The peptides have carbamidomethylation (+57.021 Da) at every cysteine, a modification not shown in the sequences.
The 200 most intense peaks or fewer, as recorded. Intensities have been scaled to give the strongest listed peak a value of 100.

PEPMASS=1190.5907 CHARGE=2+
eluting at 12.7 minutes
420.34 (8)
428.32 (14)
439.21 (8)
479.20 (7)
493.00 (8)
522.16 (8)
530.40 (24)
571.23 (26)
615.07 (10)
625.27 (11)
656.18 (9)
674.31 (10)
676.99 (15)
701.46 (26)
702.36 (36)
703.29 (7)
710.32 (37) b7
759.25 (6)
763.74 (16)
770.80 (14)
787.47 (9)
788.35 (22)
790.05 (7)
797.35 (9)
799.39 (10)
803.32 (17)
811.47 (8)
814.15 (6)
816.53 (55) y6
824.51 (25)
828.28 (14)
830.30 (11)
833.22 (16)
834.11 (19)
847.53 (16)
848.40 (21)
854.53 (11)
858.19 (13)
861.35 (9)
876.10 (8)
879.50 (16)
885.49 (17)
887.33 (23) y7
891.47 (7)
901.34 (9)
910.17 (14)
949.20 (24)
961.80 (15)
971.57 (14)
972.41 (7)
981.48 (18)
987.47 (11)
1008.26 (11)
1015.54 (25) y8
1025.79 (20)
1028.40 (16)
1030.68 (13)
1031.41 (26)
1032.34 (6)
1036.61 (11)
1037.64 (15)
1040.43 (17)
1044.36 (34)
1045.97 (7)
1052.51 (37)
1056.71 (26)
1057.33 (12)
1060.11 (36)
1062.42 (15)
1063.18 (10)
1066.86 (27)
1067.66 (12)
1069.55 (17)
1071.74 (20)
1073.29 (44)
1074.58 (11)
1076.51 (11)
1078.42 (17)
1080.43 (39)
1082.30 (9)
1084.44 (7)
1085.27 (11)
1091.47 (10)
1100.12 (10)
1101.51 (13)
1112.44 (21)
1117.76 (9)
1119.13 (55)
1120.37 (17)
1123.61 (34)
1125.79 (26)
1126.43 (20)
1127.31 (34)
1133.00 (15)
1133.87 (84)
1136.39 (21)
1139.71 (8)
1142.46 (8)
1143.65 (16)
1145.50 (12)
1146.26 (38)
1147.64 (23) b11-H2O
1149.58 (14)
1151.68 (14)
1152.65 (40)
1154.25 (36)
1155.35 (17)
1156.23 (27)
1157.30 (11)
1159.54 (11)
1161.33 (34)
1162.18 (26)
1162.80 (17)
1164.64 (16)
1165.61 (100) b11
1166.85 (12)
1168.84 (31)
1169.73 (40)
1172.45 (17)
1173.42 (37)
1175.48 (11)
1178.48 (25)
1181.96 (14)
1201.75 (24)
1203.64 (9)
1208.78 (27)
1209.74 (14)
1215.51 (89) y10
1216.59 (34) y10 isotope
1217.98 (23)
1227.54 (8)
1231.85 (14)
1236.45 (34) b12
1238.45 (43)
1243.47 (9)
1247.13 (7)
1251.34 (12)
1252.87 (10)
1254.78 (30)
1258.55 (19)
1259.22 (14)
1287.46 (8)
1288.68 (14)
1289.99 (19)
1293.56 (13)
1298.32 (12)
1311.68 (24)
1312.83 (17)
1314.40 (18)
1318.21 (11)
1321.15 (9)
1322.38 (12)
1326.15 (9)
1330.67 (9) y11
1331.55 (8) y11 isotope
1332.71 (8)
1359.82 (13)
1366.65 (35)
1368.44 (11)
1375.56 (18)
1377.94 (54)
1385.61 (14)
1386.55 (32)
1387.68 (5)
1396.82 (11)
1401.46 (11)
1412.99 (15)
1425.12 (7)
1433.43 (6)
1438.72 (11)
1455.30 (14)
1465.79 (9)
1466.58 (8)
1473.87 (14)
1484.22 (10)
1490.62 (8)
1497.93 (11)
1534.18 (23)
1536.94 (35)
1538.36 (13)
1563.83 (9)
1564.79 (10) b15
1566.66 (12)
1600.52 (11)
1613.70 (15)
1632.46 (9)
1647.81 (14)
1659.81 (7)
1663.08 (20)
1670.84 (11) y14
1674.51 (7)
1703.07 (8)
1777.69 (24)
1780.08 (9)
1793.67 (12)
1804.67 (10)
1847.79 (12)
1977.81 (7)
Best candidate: AQTSHANLRADAEKAQEQQQR
Confidence: highly likely
Chemical formula: C95H158N36O36
Theoretical neutral mass: 2379.1639 Da
Matched intensity: 13%
Neutral mass: 2379.167 Da

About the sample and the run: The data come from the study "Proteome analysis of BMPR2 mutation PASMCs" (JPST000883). The sample material stems from Mus musculus. Enzymatic digestion was performed using trypsin. MS instrument: Orbitrap Fusion ETD. Fragment m/z values are accurate only to about 0.5.